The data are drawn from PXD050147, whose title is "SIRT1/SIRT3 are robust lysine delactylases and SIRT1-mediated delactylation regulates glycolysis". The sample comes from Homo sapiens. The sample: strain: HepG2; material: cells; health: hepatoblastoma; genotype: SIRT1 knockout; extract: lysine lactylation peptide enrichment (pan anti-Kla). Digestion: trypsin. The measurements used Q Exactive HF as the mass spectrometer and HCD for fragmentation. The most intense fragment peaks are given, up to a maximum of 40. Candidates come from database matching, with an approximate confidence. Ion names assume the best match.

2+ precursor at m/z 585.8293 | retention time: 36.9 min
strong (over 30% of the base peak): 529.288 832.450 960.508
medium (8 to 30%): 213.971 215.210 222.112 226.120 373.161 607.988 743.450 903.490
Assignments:
| m/z | ion |
|---|---|
| 226.120 | PGA internal |
| 529.288 | y10++ |
| 832.450 | y7 |
| 903.490 | y8 |
| 960.508 | y9 |
Putative IDs:
#1 LPGASEK(+72.02)IGAR (35%)